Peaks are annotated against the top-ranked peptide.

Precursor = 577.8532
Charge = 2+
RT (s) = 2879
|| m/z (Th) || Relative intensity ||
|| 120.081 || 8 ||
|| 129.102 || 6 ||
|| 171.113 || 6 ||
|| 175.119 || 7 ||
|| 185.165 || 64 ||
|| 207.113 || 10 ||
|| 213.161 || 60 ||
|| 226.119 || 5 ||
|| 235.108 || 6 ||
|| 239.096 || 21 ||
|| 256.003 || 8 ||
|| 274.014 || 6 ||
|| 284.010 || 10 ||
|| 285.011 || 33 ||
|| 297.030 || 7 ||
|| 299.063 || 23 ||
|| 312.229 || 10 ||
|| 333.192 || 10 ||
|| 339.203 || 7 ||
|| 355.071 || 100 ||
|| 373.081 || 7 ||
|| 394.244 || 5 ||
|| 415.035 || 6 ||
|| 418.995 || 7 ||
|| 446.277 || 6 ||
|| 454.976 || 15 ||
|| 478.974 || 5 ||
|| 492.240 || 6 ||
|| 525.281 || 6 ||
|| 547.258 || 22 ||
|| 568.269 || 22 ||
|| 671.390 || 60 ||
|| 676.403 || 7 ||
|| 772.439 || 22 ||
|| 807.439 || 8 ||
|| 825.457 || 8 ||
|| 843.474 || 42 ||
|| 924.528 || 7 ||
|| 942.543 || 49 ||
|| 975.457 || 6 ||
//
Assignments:
- 333.192: y2
- 446.277: y3
- 671.390: y6
- 772.439: y7
- 843.474: y8
- 942.543: y9
- 213.161: b2
- 312.229: b3
- 129.102: y1-H2O
- 825.457: y8-H2O
- 924.528: y9-H2O
- 185.165: a2
- 171.113: internal VA
- 226.119: internal PGA
- 339.203: internal PGAL
- 525.281: internal PGALW
Candidate: VLVATPGALWK, secure, 99%
Error: +5.1 ppm | Explained intensity: 51% | Backbone bonds with an ion: 6 of 10 | Measured neutral mass: 1153.692 Da | Residues whose order the peaks leave open: V1-L2, P6-A8, W10-K11

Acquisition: The sample comes from Homo sapiens. Fragmented using HCD.